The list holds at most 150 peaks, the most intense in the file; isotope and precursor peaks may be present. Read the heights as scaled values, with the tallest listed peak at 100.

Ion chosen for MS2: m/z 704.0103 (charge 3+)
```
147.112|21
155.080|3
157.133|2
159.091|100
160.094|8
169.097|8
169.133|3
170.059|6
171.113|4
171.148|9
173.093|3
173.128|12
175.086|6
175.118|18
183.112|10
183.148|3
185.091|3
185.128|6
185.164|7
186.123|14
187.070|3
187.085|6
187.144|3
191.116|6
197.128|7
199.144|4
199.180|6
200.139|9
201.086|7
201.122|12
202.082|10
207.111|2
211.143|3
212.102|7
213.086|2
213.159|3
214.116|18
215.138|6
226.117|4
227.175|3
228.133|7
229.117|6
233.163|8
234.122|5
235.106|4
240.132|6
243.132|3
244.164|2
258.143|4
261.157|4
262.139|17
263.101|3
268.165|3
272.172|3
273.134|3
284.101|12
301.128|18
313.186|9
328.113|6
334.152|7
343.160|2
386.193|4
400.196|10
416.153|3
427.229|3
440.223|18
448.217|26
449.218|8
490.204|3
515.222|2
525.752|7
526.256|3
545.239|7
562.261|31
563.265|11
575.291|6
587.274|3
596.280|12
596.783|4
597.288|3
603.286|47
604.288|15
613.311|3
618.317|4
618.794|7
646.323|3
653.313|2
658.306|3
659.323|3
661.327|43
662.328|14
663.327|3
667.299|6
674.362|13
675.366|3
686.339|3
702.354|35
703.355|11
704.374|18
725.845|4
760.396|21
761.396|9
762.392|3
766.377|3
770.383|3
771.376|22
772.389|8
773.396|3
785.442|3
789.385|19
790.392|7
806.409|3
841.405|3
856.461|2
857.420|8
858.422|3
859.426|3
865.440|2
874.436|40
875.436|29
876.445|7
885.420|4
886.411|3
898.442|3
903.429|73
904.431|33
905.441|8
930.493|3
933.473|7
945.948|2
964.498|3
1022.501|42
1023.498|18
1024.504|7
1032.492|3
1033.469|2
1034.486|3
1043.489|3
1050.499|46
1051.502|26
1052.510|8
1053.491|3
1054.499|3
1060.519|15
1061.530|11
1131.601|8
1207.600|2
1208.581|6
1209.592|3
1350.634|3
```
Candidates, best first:
- [+57.0215]-RPEYVSNFWNVVNWDK	0.55
- RPE[+57.0215]YVSNFWNVVNWDK	0.20
- other	0.25
Precursor neutral mass: 2109.009 Da
Marked peaks, assuming the first:
ion	m/z
y1	147.112
imm W	159.091
imm W isotope	160.094
internal VV-CO	171.148
internal NV-CO	186.123
internal VV	199.144
internal SN	202.082
b3-NH3 2+	212.102
internal NV	214.116
y2	262.139
internal WN-CO	273.134
internal WN	301.128
internal NVV	313.186
internal FW	334.152
b6-H2O 2+	386.193
internal WNV	400.196
internal NWD	416.153
internal NVVN	427.229
b3	440.223
y3	448.217
y3 isotope	449.218
internal VNWD	515.222
b8 2+	525.752
b8 2+ isotope	526.256
y4-NH3	545.239
y4	562.261
y4 isotope	563.265
a4	575.291
b4	603.286
b4 isotope	604.288
b9 2+	618.794
y5	661.327
y5 isotope	662.328
y5 2nd isotope	663.327
b10-NH3 2+	667.299
a5	674.362
a5 isotope	675.366
b5	702.354
b5 isotope	703.355
y6	760.396
a6	761.396
a6 isotope	762.392
b6-H2O	771.376
b6	789.385
b6 isotope	790.392
y7	874.436
a7	875.436
a7 isotope	876.445
b7-H2O	885.420
b7	903.429
b7 isotope	904.431
b7 2nd isotope	905.441
a8	1022.501
a8 isotope	1023.498
a8 2nd isotope	1024.504
b8-H2O	1032.492
b8-NH3	1033.469
y8-NH3	1043.489
b8	1050.499
b8 isotope	1051.502
b8 2nd isotope	1052.510
y8	1060.519
y8 isotope	1061.530

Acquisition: Organism(s): Phaeodactylum tricornutum. Recorded for this sample: material: cells. Proteins were digested with trypsin. The instrument in this experiment was Q Exactive Plus.